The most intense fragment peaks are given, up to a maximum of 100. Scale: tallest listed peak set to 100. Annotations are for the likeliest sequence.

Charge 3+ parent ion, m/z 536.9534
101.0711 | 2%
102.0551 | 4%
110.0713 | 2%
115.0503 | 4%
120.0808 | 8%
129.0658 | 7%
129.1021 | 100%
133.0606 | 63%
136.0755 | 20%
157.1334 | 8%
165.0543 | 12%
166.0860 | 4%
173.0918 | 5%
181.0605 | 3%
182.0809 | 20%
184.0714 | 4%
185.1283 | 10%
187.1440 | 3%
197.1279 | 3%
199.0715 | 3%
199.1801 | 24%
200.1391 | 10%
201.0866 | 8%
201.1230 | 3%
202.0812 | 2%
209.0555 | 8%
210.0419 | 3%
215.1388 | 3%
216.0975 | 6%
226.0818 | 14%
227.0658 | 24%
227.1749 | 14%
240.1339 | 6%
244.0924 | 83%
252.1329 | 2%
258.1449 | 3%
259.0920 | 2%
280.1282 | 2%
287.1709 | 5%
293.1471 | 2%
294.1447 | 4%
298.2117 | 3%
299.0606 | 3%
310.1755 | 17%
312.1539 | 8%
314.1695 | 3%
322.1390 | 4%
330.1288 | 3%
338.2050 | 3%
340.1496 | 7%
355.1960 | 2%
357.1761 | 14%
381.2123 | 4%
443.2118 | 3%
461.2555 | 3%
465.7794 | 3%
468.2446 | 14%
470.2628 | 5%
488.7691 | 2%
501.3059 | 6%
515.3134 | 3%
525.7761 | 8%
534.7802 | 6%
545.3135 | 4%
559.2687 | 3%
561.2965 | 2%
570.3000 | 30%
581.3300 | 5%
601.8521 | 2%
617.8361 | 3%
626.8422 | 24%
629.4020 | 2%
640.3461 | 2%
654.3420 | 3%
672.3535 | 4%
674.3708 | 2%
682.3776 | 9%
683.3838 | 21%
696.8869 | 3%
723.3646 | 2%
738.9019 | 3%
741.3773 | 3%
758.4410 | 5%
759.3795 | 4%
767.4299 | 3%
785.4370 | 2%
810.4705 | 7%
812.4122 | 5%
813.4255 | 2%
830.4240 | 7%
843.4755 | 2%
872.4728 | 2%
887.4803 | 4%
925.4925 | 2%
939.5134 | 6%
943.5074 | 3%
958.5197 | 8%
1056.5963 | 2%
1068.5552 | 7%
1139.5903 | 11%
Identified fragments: 101.0711 immonium Q | 102.0551 immonium E | 136.0755 immonium Y | 157.1334 int. LA-CO | 173.0918 int. AE-CO | 182.0809 y1 | 185.1283 int. LA | 187.1440 int. TI-CO | 197.1279 int. TI-H2O | 199.1801 int. LL-CO | 200.1391 int. AK | 201.0866 int. AE | 201.1230 int. IS | 215.1388 int. TI | 216.0975 a2 | 226.0818 b2-H2O | 227.0658 b2-NH3 | 227.1749 int. LL | 240.1339 int. EK-H2O | 244.0924 b2 | 258.1449 int. EK | 259.0920 int. EE | 287.1709 int. SAK | 293.1471 y2-NH3 | 298.2117 int. LLA | 310.1755 y2 | 314.1695 int. LAE | 330.1288 int. AEE | 340.1496 b3-NH3 | 357.1761 b3 | 381.2123 y3 | 443.2118 int. LAEE | 461.2555 y8-H2O 2+ | 468.2446 y4 | 470.2628 b4 | 525.7761 y9-H2O 2+ | 534.7802 y9 2+ | 561.2965 y10-H2O 2+ | 570.3000 y10 2+ | 581.3300 y5 | 617.8361 y11-H2O 2+ | 626.8422 y11 2+ | 682.3776 y6 | 683.3838 y12 2+ | 738.9019 y13-NH3 2+ | 810.4705 y7 | 939.5134 y8 | 1068.5552 y9 | 1139.5903 y10
Candidates, best first:
#1 DQLLAEEKTISAKY, 99%
PTMs: none
Chemical formula: C71H117N17O25
Calculated monoisotopic mass: 1607.8407 Da
Error: -1.4 ppm
Intensity explained: 59%
Protein's organism: Homo sapiens

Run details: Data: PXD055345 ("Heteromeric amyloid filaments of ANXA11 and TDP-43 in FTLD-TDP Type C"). Derived from Homo sapiens. Protease used: chymotrypsin. The mass spectrometer used was Q Exactive Plus, with HCD as the fragmentation method.